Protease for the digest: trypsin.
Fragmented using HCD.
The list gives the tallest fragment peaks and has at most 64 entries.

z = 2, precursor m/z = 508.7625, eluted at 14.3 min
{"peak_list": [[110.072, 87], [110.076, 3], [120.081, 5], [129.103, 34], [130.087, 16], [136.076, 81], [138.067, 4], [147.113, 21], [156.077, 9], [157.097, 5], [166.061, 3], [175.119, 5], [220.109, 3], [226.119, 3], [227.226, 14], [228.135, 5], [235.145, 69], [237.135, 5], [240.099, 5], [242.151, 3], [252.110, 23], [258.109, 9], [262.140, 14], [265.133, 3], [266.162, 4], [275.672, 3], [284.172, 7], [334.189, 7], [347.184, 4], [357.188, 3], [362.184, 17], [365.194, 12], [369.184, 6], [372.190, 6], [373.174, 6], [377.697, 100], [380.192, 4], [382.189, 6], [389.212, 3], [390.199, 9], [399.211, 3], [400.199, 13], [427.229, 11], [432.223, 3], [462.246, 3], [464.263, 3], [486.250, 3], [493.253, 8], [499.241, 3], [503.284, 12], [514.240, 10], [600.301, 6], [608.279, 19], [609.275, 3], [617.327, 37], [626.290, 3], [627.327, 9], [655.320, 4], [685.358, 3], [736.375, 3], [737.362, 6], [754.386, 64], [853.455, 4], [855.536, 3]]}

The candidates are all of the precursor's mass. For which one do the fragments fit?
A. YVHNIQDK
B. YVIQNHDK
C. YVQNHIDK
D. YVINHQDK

Candidate A. b and y ions matched to peaks: 12 for A, 6 for B, 6 for C and 8 for D.

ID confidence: almost certain
Marked peaks:
110.07 immonium H
129.10 y1-H2O
130.09 y1-NH3
136.08 immonium Y
147.11 y1
228.14 int NI
235.15 a2
237.14 int VH
242.15 int IQ
252.11 int HN
262.14 y2
365.19 int HNI
372.19 y3-H2O
373.17 y3-NH3
377.70 y6++
382.19 b3-H2O
390.20 y3
400.20 b3
427.23 y7++
464.26 int VHNI
486.25 a4
493.25 int HNIQ
503.28 y4
514.24 b4
600.30 y5-NH3
617.33 y5
627.33 b5
736.38 y6-H2O
754.39 y6
853.46 y7